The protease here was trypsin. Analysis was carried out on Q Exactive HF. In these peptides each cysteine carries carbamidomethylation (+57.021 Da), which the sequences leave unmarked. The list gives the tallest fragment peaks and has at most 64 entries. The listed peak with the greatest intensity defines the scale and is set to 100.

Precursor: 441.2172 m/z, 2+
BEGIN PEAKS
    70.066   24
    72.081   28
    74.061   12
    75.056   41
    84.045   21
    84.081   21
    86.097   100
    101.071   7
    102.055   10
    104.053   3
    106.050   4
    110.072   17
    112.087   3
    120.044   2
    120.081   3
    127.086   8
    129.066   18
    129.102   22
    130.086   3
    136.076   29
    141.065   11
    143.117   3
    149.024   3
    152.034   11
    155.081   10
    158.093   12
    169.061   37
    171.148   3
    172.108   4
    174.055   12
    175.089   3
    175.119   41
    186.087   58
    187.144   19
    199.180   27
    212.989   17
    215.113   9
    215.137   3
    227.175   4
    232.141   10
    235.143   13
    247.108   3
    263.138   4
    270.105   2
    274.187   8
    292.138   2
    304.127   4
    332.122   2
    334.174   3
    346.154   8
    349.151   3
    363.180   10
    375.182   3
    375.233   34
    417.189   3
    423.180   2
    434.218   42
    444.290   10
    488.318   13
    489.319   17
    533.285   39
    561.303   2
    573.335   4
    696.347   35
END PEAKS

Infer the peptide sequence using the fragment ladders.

Neutral mass 880.420 Da (precursor m/z 441.2172, 2+).

From the C-terminus, the y series, with water plus one proton (19.018) as its origin:
y1 175.119: +156.101 = R
y2 232.141: +57.022 = G
y3 363.180: +131.039 = M
y4 434.218: +71.038 = A
y5 533.285: +99.067 = V
y6 696.347: +163.062 = Y
MH+ exceeds the last y ion by 185.08, corresponding to possibly A + N, or G + Q

b series, read from the N-terminus, beginning at a proton (1.007):
b2 186.087: +185.080 = possibly A + N, or G + Q
b3 349.151: +163.064 = Y

What the steps support is <gap 185.080>YVAMGR; they leave the rest open.

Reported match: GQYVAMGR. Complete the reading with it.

185.080: GQ, 185.080 by calculation
Its calculated mass is 880.423 Da, and the precursor gives 880.420.

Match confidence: high
Assignments: 186.09 = b2, 434.22 = y4, 175.12 = y1, 533.29 = y5, 169.06 = b2-NH3, 696.35 = y6, 136.08 = immonium Y, 72.08 = immonium V, 84.05 = immonium Q-NH3, 158.09 = a2, 232.14 = y2, 363.18 = y3, 215.11 = y2-NH3, 346.15 = y3-NH3, 101.07 = immonium Q, 417.19 = y4-NH3, 112.09 = immonium R-NH3, 349.15 = b3, 334.17 = internal-YVA, 104.05 = immonium M, 332.12 = b3-NH3